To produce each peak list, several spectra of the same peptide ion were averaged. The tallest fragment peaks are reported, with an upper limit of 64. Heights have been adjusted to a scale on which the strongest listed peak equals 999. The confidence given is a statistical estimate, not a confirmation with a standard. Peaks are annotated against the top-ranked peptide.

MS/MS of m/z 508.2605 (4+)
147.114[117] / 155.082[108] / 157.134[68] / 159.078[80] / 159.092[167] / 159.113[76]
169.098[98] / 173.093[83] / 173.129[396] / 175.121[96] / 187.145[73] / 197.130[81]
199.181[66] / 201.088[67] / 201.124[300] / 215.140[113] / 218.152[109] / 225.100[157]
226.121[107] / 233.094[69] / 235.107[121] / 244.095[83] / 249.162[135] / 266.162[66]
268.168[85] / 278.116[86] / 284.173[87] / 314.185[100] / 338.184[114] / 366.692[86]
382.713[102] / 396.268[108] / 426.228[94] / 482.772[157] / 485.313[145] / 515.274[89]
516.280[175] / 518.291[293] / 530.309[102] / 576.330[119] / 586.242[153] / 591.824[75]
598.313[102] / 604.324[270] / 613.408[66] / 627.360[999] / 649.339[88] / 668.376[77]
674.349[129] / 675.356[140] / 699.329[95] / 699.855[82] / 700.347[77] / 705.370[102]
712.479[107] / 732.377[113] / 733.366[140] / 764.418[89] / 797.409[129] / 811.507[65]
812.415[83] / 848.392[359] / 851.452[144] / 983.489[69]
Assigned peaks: 175.121: y1 +R, 530.309: y6, 627.360: y7 +P, 314.185: y7++, 764.418: y8 +H, 382.713: y8++, 851.452: y9 +S, 426.228: y9++, 482.772: y10++ +L, 518.291: y11++ +A, 591.824: y12++ +F, 649.339: y13++ +D, 604.324: b6, 733.366: b7 +E, 848.392: b8 +D, 515.274: b5-H2O, 576.330: a6, 705.370: a7, 338.184: internal LSH
Peptide candidates:
1) ARGFTAEDFALSHPGGALGR, confident
Chemical formula: C89H136N28O27 | Share of listed intensity explained: 41%

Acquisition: This one is from Escherichia coli. Precursors were fragmented using HCD.